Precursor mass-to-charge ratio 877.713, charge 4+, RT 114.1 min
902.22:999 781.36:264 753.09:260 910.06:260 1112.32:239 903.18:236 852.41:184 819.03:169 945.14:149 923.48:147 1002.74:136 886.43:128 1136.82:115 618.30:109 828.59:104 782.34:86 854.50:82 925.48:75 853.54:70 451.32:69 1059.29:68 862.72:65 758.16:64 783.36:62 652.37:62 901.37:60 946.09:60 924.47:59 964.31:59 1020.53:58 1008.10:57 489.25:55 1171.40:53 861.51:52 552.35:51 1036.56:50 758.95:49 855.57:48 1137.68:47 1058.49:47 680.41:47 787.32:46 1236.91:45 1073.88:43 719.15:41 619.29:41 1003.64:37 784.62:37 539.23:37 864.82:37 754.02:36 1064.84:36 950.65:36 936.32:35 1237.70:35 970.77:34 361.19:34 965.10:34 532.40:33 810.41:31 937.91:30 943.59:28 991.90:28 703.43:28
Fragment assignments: 361.19 = y2 +WR | 489.25 = y3 +Q | 618.30 = y4 +E | 781.36 = y5 +Y | 852.41 = y6 +A | 923.48 = y7 +A | 1036.56 = y8 +L | 854.50 = y22^3 | 902.22 = b15^2 | 950.65 = b16^2 +P | 1008.10 = b17^2 +D | 1136.82 = b20^2 +TGV | 532.40 = a3 | 828.59 = b14^2 or b7-18 | 619.29 = y4+i | 782.34 = y5+i | 924.47 = y7+i
Peptide call: (tmtpro)-AALAGGTTMILDHVFPDTGVSLLAAYEQWR, 0.99
Modifications: a TMTpro tag on the N-terminus
Theoretical neutral mass: 3506.8193 Da
Matched intensity: 42%
From protein: Dihydropyrimidinase-related protein 4 (DPYSL4, O14531)
Taxon: Homo sapiens
Observed mass: 3506.823 Da

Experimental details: The sample analysed here came from Homo sapiens. Sample conditions: material: retina (macular punch inferior to fovea); mixed in multiplex: post-mortem interval 12 h and 18 h, 7 donors; fraction: high pH fraction 33% acetonitrile. Digestion: trypsin. How were the spectra acquired? On Orbitrap Eclipse, using CID. Low-resolution MS/MS; allow 0.5 m/z on fragment masses.